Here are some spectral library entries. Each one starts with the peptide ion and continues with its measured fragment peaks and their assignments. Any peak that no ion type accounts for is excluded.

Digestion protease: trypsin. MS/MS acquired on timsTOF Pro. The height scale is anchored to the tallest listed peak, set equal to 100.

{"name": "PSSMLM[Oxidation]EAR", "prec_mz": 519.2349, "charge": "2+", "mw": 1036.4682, "mz": [246.153, 254.111, 272.119, 358.169, 375.195, 390.165, 403.162, 458.230, 522.225, 571.313, 635.310, 702.354, 766.350, 789.383, 836.356, 853.381, 876.411, 940.411, 941.416], "height": [6, 4, 4, 4, 5, 4, 3, 12, 4, 15, 23, 11, 11, 53, 4, 23, 100, 37, 38], "assignment": ["y2", "b3-H2O", "b3", "y3-NH3", "y3", "int LM[Oxidation]E", "b4", "y4-CH4SO", "y4", "y5-CH4SO", "y5", "y6-CH4SO", "y6", "y7-CH4SO", "y7-NH3", "y7", "y8-CH4SO", "y8", "y8 13C"]}
Reliability: almost certain, 99%